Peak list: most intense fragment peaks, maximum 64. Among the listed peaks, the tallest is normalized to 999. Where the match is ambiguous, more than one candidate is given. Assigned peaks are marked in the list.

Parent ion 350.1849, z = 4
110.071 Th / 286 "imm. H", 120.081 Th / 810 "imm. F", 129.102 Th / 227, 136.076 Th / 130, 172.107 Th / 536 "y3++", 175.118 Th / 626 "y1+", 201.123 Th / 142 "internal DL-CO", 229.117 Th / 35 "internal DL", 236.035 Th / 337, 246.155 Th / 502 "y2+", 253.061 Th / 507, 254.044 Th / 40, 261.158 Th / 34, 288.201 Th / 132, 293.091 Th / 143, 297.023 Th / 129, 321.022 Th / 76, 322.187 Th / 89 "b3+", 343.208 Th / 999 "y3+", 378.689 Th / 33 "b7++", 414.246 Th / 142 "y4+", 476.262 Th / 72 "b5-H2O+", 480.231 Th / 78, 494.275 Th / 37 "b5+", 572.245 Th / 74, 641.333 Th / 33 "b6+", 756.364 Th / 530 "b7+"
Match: ALHTAFDLDAPAR, firm
Formula: C62H96N18O19
Intensity explained: 72%
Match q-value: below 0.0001
Protein: Aspartate kinase (PP_4473, Q88EI9)
Residues: 396-408
Precursor neutral mass: 1396.710 Da

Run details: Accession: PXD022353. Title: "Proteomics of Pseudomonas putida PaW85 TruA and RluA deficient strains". Organism of origin: Pseudomonas putida KT2440. Conditions of this sample: strain: PaW85 (KT2440 isogenic); material: whole cells; genotype: wild type; medium: M9 glucose + casamino acids; time: mid-log phase. Protein digestion was performed with trypsin. Recorded on LTQ Orbitrap XL.